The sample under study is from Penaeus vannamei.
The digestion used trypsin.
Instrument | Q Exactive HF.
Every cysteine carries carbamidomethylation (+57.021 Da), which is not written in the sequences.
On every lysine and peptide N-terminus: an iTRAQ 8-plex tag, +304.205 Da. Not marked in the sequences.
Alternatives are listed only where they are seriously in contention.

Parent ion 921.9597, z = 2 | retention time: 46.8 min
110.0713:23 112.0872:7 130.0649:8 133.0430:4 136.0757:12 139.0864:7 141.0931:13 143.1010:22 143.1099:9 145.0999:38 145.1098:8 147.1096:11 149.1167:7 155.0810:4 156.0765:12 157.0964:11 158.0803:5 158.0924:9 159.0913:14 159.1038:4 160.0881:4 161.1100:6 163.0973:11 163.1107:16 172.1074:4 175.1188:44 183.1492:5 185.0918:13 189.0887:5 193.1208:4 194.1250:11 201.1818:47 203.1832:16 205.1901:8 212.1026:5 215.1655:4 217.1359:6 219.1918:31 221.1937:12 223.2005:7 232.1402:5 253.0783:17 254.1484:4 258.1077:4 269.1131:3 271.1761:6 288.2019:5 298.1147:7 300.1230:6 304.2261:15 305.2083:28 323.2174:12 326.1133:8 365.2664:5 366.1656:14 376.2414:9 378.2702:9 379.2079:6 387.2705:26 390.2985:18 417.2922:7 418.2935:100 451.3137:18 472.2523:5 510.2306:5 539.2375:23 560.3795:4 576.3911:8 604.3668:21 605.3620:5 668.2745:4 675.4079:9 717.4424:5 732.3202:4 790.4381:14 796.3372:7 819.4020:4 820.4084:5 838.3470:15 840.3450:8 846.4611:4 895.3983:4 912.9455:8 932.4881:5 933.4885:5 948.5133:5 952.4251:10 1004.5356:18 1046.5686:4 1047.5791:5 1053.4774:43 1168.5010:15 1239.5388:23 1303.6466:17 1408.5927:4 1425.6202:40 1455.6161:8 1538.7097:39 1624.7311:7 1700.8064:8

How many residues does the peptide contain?
Residues: 13.

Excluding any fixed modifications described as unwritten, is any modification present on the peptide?
None to report.

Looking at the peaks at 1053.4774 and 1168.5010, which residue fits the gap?
Delta = 115.0236; match: aspartate (D) (residue mass 115.0269).

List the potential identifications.
LWADTGVQECFGR
Conf.: 99%
Not ruled out: nothing close

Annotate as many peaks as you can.
175.1188 y1+, 232.1402 y2+, 379.2079 y3+, 539.2375 y4+, 668.2745 y5+, 796.3372 y6+, 895.3983 y7+, 952.4251 y8+, 1053.4774 y9+, 1168.5010 y10+, 1239.5388 y11+, 1425.6202 y12+, 418.2935 b1+, 604.3668 b2+, 675.4079 b3+, 790.4381 b4+, 948.5133 b6+, 1047.5791 b7+, 158.0924 y1-NH3+, 1408.5927 y12-NH3+, 390.2985 a1+, 912.9455 parent-H2O++, 112.0872 imm. R-NH3, 133.0430 imm. C(cam), 159.0913 imm. W

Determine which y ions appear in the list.
y1, y2, y3, y4, y5, y6, y7, y8, y9, y10, y11 and y12.

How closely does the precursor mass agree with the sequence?
Error in ppm: +0.6 (calculated m/z 921.9591).